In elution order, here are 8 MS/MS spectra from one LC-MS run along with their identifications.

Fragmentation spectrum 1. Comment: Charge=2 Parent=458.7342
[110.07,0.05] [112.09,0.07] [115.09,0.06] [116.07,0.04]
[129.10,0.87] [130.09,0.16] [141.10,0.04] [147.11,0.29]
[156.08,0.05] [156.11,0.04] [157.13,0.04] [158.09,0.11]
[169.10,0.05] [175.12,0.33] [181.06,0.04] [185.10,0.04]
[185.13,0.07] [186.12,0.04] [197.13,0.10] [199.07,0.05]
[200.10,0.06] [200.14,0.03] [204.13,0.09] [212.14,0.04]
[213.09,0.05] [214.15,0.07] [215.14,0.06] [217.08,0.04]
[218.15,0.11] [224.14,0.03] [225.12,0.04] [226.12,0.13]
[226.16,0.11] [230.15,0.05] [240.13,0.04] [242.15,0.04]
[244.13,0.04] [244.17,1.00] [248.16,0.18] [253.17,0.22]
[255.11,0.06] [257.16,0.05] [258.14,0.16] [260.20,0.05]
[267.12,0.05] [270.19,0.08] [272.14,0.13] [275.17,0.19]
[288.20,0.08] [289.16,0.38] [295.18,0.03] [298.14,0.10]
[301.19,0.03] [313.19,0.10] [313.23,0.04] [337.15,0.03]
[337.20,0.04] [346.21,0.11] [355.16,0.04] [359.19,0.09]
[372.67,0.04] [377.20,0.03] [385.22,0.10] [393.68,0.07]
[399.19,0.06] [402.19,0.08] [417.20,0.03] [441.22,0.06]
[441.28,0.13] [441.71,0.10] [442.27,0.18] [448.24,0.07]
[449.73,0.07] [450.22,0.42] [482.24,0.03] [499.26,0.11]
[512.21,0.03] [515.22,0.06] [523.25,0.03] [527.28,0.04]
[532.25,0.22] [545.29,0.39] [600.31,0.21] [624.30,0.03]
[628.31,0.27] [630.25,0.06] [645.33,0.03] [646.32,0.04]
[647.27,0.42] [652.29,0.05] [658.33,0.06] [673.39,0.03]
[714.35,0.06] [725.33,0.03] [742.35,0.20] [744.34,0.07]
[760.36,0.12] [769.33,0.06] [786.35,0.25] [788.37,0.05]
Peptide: IRDNENR (0.99)
Modifications: none
Calculated mass: 915.4522 Da
Ion assignments: 175.12 -> y1, 289.16 -> y2, 532.25 -> y4, 647.27 -> y5, 402.19 -> y6^2, 270.19 -> b2, 385.22 -> b3, 499.26 -> b4, 628.31 -> b5, 742.35 -> b6, 158.09 -> y1-17, 272.14 -> y2-17, 515.22 -> y4-17, 630.25 -> y5-17, 786.35 -> y6-17, 393.68 -> y6-17^2, 253.17 -> b2-17, 482.24 -> b4-17, 725.33 -> b6-17, 600.31 -> a5, 714.35 -> a6, 449.73 -> precursor-18^2, 450.22 -> precursor-17^2, 112.09 -> imm. R-17

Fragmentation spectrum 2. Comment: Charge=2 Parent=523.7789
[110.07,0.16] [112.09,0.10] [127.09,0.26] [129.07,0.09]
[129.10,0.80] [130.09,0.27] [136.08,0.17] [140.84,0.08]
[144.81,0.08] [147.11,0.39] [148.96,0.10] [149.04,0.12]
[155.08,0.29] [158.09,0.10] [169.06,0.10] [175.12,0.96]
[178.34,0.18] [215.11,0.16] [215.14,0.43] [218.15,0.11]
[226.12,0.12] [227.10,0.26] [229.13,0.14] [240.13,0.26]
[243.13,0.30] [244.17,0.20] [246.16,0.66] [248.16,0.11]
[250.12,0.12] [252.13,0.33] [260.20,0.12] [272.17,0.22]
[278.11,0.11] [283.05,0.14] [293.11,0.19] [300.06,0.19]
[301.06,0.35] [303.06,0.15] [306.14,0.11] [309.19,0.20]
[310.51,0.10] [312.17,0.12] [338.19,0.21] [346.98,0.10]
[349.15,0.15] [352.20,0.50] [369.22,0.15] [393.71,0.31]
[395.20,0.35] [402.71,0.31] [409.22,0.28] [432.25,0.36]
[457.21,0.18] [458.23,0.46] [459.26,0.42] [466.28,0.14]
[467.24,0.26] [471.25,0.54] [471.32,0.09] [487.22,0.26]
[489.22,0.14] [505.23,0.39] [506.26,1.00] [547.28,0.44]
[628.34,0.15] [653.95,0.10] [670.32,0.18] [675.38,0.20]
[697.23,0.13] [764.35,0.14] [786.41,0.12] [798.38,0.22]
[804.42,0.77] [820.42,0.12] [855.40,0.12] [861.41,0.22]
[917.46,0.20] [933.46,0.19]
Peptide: LEEKDKER (0.99)
Modifications: none
Calculated mass: 1045.5404 Da
Ion assignments: 175.12 -> y1, 432.25 -> y3, 547.28 -> y4, 675.38 -> y5, 804.42 -> y6, 402.71 -> y6^2, 933.46 -> y7, 467.24 -> y7^2, 243.13 -> b2, 158.09 -> y1-17, 786.41 -> y6-18, 393.71 -> y6-18^2, 458.23 -> y7-18^2, 855.40 -> b7-17, 215.14 -> a2, 112.09 -> imm. R-17

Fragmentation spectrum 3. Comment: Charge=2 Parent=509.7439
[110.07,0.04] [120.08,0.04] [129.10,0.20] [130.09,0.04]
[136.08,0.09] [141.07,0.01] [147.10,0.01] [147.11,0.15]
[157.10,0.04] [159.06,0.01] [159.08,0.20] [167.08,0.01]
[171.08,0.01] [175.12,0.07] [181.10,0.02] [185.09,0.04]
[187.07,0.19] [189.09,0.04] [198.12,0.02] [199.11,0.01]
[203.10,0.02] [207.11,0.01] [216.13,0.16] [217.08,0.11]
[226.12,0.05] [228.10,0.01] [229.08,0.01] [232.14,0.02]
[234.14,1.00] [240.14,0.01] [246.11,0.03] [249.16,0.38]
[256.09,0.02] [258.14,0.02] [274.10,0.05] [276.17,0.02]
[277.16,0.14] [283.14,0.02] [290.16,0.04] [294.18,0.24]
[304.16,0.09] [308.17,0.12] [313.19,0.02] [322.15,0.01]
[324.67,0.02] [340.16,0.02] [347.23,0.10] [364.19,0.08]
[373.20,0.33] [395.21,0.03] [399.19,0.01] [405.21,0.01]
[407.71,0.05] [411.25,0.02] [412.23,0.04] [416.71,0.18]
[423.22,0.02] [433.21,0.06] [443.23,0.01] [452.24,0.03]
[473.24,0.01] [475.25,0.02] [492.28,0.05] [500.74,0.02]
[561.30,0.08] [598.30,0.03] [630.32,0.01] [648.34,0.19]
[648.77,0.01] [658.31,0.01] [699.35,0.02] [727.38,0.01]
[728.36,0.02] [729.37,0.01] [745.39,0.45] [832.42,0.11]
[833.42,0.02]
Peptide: DASPSKEER (0.99)
Modifications: none
Calculated mass: 1017.4727 Da
Ion assignments: 175.12 -> y1, 304.16 -> y2, 433.21 -> y3, 561.30 -> y4, 648.34 -> y5, 324.67 -> y5^2, 745.39 -> y6, 373.20 -> y6^2, 832.42 -> y7, 416.71 -> y7^2, 452.24 -> y8^2, 187.07 -> b2, 274.10 -> b3, 630.32 -> y5-18, 727.38 -> y6-18, 728.36 -> y6-17, 364.19 -> y6-18^2, 407.71 -> y7-18^2, 443.23 -> y8-18^2, 256.09 -> b3-18, 159.08 -> a2, 246.11 -> a3, 500.74 -> precursor-18^2, 313.19 -> internal PSK

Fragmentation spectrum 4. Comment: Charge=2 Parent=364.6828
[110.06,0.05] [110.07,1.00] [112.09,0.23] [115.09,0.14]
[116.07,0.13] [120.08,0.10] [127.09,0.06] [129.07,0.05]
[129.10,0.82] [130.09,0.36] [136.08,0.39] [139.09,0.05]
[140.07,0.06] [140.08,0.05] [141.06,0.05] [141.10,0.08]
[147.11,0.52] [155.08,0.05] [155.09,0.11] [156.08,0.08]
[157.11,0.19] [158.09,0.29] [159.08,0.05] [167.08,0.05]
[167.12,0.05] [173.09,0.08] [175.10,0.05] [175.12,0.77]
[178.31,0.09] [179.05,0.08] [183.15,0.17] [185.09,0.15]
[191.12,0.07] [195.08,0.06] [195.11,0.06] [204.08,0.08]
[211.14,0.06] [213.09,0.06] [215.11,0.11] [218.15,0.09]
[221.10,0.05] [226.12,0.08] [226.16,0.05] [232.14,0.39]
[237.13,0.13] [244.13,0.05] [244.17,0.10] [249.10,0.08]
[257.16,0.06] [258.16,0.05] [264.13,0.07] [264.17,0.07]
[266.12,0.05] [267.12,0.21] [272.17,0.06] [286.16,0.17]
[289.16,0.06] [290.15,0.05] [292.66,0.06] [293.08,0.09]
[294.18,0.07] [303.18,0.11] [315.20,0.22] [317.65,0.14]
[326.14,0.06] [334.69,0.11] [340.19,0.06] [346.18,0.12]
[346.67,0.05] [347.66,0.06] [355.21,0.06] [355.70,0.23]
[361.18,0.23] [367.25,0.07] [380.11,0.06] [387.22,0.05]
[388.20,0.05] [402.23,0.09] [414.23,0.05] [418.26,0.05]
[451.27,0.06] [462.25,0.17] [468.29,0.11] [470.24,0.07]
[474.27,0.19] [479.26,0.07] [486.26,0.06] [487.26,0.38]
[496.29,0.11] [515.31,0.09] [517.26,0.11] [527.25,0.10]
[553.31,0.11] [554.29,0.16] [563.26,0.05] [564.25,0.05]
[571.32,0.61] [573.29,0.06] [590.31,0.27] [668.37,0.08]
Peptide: NPDSPAK (0.90)
Modifications: none
Calculated mass: 727.3501 Da
Ion assignments: 147.11 -> y1, 218.15 -> y2, 315.20 -> y3, 402.23 -> y4, 517.26 -> y5, 129.10 -> y1-18, 130.09 -> y1-17, 195.08 -> b2-17

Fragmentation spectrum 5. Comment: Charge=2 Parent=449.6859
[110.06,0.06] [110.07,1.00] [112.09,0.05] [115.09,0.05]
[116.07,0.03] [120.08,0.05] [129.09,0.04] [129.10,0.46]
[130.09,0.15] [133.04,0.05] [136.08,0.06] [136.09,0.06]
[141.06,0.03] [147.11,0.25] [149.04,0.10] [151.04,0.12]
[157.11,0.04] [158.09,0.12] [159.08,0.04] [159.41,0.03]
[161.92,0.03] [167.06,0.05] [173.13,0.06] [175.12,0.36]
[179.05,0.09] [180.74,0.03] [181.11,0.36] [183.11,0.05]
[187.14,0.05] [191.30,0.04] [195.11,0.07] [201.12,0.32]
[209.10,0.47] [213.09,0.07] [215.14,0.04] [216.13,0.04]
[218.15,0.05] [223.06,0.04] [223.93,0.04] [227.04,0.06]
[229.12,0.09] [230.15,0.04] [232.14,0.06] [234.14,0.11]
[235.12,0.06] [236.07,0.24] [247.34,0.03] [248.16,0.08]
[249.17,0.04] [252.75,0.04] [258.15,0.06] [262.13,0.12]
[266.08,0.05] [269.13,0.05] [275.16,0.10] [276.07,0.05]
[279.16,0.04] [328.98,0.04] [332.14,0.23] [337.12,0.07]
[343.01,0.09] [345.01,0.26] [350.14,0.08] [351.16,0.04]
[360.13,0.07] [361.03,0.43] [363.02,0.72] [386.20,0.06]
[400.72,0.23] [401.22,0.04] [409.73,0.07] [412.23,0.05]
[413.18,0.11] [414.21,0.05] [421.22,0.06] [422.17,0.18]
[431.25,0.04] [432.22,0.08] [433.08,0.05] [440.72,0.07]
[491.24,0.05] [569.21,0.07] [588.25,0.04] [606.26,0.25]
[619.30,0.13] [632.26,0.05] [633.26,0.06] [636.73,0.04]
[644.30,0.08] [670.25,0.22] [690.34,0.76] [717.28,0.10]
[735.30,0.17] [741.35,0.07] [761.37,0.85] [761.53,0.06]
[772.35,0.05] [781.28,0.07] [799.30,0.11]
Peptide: EVTM[Oxidation]DC[Carbamidomethyl]K (0.90)
Modifications: oxidation on M4 and carbamidomethylation on C6
Calculated mass: 897.3572 Da
Ion assignments: 147.11 -> y1, 422.17 -> y3, 569.21 -> y4, 670.25 -> y5, 229.12 -> b2, 129.10 -> y1-18, 130.09 -> y1-17, 606.26 -> y5-64, 201.12 -> a2, 133.04 -> imm. C(cam)

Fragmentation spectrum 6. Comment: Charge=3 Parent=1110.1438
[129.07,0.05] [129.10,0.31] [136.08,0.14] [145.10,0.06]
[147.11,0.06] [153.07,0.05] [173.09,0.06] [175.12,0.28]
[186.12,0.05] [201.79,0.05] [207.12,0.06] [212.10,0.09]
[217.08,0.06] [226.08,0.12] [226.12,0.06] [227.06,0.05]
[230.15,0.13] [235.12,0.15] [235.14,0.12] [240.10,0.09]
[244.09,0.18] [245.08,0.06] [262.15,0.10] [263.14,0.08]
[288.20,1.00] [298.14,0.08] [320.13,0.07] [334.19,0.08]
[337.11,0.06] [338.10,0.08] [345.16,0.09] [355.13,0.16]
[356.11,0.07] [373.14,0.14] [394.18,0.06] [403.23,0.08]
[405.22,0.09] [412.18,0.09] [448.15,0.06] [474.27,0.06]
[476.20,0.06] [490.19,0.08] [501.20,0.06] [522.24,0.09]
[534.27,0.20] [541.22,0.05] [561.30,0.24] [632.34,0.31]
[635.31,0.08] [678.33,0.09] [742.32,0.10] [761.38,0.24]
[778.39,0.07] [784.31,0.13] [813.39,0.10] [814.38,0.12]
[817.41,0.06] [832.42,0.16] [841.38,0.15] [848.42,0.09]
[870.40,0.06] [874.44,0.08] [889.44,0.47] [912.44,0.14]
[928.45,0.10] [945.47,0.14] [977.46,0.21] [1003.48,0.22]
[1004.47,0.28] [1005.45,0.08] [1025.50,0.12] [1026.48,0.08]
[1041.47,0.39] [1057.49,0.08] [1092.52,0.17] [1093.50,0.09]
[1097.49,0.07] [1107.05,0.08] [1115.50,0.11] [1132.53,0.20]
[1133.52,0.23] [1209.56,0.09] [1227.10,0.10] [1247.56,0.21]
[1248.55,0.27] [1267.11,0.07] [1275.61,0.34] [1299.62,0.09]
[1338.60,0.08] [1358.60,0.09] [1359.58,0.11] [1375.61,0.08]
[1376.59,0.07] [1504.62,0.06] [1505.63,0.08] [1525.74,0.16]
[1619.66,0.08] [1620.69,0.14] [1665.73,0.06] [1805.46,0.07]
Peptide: TAM[Oxidation]STPHVAEPAENEQDEQDENGAEASADLR (0.99)
Modifications: oxidation on M3
Calculated mass: 3327.4070 Da
Ion assignments: 175.12 -> y1, 288.20 -> y2, 403.23 -> y3, 474.27 -> y4, 561.30 -> y5, 632.34 -> y6, 761.38 -> y7, 832.42 -> y8, 889.44 -> y9, 1003.48 -> y10, 1132.53 -> y11, 1247.56 -> y12, 1375.61 -> y13, 1619.66 -> y15, 173.09 -> b2, 320.13 -> b3, 742.32 -> b7, 841.38 -> b8, 912.44 -> b9, 1041.47 -> b10, 1209.56 -> b12, 1338.60 -> b13, 1115.50 -> y11-17, 1358.60 -> y13-17, 490.19 -> b5-18, 848.42 -> b9-64, 977.46 -> b10-64, 145.10 -> a2, 813.39 -> a8, 298.14 -> internal AEP, 334.19 -> internal PHV, 355.13 -> internal ENE-18, 373.14 -> internal ENE, 405.22 -> internal PHVA, 412.18 -> internal PAEN, 501.20 -> internal ENEQ, 534.27 -> internal PHVAE, 541.22 -> internal PAENE

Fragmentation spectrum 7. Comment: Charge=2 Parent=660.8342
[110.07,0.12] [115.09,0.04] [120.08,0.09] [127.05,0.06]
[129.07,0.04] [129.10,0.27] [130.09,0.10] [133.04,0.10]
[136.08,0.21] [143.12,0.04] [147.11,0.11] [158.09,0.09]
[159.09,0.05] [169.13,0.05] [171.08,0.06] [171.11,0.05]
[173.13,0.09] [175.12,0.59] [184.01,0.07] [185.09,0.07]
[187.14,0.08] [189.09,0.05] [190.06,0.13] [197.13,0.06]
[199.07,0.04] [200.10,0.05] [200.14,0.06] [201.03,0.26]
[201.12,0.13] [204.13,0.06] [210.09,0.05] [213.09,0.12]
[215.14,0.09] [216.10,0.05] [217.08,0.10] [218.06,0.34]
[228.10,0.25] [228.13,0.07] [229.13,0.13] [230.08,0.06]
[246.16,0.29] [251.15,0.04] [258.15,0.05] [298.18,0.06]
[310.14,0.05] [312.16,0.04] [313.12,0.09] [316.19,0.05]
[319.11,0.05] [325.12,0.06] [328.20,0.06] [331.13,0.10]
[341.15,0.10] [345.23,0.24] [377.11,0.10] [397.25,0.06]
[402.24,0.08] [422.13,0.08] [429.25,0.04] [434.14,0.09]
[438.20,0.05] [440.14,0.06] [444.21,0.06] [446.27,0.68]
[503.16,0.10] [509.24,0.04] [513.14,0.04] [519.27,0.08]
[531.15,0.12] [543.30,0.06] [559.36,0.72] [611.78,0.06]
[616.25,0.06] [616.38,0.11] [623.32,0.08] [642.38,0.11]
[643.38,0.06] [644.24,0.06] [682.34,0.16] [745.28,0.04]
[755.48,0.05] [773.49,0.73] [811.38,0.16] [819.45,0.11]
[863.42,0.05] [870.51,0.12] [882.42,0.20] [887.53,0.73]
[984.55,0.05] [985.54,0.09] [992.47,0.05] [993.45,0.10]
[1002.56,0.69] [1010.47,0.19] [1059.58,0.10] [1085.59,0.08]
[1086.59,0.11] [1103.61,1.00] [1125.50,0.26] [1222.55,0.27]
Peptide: GC[Carbamidomethyl]TDNLTLTVAR (0.99)
Modifications: carbamidomethylation on C2
Calculated mass: 1319.6503 Da
Ion assignments: 175.12 -> y1, 246.16 -> y2, 345.23 -> y3, 446.27 -> y4, 559.36 -> y5, 773.49 -> y7, 887.53 -> y8, 1002.56 -> y9, 1103.61 -> y10, 218.06 -> b2, 319.11 -> b3, 434.14 -> b4, 158.09 -> y1-17, 229.13 -> y2-17, 328.20 -> y3-17, 429.25 -> y4-17, 643.38 -> y6-17, 755.48 -> y7-18, 870.51 -> y8-17, 984.55 -> y9-18, 985.54 -> y9-17, 1085.59 -> y10-18, 1086.59 -> y10-17, 543.30 -> y10-18^2, 623.32 -> y11-18^2, 531.15 -> b5-17, 644.24 -> b6-17, 745.28 -> b7-17, 190.06 -> a2, 143.12 -> internal VA-28, 171.11 -> internal VA, 173.13 -> internal TV-28, 187.14 -> internal LT-28, 189.09 -> internal TD-28, 197.13 -> internal LT-18, 199.07 -> internal TD-18, 200.14 -> internal NL-28, 201.12 -> internal TV, 215.14 -> internal LT, 217.08 -> internal TD, 228.13 -> internal NL, 230.08 -> internal DN, 298.18 -> internal TLT-18, 313.12 -> internal TDN-18, 316.19 -> internal TLT, 331.13 -> internal TDN, 377.11 -> internal C[Carbamidomethyl]TD, 444.21 -> internal TDNL, 133.04 -> imm. C(cam)

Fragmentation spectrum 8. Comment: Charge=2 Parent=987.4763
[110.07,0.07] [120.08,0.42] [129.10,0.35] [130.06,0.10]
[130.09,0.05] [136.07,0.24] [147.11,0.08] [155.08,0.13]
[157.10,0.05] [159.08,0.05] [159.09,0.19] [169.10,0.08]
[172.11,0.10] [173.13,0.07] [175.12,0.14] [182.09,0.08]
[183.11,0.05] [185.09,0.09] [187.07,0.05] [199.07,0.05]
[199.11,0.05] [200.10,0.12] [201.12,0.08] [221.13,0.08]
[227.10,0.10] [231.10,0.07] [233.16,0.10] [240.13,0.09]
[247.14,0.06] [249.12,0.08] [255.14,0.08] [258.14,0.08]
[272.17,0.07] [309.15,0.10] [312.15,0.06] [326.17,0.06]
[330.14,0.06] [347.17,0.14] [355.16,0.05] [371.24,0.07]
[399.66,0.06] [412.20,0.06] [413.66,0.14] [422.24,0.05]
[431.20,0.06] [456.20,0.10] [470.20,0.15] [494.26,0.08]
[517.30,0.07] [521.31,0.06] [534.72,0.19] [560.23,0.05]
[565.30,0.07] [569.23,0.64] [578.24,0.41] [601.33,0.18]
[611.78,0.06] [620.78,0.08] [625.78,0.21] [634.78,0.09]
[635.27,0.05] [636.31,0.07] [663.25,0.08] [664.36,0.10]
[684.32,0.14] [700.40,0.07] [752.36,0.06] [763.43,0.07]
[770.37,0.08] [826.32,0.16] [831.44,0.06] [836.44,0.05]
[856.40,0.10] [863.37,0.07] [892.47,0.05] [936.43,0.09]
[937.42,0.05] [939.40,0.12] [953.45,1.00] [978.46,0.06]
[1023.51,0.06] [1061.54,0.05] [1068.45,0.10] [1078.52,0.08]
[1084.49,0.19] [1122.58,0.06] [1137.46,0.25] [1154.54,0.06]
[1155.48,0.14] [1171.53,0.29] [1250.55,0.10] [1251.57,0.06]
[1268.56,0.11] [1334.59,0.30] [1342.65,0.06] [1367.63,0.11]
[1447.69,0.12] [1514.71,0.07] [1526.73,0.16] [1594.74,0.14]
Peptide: QAFTPSSTMMEVFLQEK (0.99)
Modifications: none
Calculated mass: 1972.9274 Da
Ion assignments: 147.11 -> y1, 517.30 -> y4, 664.36 -> y5, 763.43 -> y6, 892.47 -> y7, 1023.51 -> y8, 1154.54 -> y9, 1342.65 -> y11, 1526.73 -> y13, 200.10 -> b2, 347.17 -> b3, 129.10 -> y1-18, 130.09 -> y1-17, 258.14 -> y2-18, 182.09 -> b2-18, 330.14 -> b3-17, 172.11 -> a2, 978.46 -> precursor-18^2, 120.08 -> imm. F

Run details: Organism(s): Homo sapiens. The digestion used trypsin. Mass spectrometer: Orbitrap Fusion Lumos. Fragmentation method: HCD.